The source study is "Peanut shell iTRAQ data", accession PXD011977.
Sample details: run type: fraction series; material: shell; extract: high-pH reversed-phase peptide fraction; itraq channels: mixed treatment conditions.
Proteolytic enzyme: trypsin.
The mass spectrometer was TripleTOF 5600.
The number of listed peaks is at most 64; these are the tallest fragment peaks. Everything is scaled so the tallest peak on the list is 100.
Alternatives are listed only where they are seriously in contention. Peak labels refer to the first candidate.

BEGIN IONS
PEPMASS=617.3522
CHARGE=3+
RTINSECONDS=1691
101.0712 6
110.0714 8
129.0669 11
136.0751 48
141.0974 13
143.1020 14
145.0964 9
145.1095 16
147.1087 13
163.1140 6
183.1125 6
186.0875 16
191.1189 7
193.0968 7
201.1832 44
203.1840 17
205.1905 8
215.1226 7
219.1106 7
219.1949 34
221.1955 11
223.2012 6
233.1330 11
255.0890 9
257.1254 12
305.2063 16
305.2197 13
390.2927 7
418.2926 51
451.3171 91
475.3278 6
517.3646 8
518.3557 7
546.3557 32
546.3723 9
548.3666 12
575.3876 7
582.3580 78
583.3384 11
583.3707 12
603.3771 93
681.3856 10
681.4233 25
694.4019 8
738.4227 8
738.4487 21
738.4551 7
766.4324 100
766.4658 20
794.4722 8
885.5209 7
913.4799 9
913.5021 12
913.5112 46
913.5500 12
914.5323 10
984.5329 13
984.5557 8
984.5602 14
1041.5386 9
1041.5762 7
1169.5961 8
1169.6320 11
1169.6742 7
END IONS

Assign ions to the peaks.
{"451.3171": "y1 +K[iTRAQ8plex]", "582.3580": "y2 +M", "681.4233": "y3 +V", "418.2926": "b1 +[iTRAQ8plex]-L", "546.3557": "b2 +Q", "603.3771": "b3 +G", "766.4324": "b4 +Y", "913.5112": "b5 +F", "984.5557": "b6 +A", "1041.5762": "b7 +G", "1169.6320": "b8 +Q", "518.3557": "a2", "575.3876": "a3", "738.4487": "a4", "129.0669": "internal AG", "186.0875": "internal QG", "257.1254": "internal AGQ", "101.0712": "Imm-Q", "136.0751": "Imm-Y"}

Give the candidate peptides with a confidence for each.
[iTRAQ8plex]-LQGYFAGQVMK[iTRAQ8plex] (99%)

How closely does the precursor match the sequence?
m/z (calc) = 617.3533; error = -1.8 ppm.

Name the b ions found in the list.
b1, b2, b3, b4, b5, b6, b7 and b8.